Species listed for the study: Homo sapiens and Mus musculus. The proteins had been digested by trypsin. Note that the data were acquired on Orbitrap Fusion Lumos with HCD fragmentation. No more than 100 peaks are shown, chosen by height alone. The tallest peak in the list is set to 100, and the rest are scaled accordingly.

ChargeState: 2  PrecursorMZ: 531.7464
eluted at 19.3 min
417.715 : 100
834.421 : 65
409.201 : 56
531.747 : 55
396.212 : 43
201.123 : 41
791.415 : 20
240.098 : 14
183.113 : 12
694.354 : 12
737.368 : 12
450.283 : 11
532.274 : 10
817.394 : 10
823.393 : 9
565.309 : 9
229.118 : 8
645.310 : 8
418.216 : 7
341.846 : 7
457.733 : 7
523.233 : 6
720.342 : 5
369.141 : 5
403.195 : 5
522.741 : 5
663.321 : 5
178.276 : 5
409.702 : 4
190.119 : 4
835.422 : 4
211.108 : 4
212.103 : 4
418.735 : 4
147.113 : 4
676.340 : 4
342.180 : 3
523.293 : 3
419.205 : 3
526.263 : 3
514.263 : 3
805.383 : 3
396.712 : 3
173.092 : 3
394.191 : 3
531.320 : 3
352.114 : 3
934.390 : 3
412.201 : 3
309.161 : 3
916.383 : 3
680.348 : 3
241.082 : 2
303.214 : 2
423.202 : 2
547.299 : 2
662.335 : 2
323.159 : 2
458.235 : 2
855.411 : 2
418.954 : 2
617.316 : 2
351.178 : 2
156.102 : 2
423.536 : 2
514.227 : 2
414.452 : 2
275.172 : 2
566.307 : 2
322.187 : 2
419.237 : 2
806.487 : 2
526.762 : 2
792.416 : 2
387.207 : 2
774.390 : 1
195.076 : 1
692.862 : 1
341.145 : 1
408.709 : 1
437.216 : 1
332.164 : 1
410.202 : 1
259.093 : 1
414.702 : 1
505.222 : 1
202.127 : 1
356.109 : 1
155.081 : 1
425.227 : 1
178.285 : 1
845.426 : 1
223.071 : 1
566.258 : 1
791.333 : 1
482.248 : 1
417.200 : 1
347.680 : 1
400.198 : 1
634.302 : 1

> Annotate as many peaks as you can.
y(1) at 147.11 | y(2) at 303.21 | y(3) at 450.28 | y(4) at 565.31 | y(5) at 694.35 | y(5)++ at 347.68 | y(6) at 823.39 | y(6)++ at 412.20 | b(2) at 240.10 | b(3) at 369.14 | b(7) at 916.38 | y(4)-H2O at 547.30 | y(5)-H2O at 676.34 | y(6)-H2O at 805.38 | y(6)-H2O++ at 403.20 | b(2)-NH3 at 223.07 | b(3)-NH3 at 352.11 | a(2) at 212.10 | a(3) at 341.15 | precursor-H2O++ at 522.74 | precursor-NH3++ at 523.23 | precursor++ at 531.75

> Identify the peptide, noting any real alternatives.
[-17.0265]-QQEEDFRK (high)

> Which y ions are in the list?
y1, y2, y3, y4, y5 and y6.

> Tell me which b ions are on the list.
b2, b3 and b7.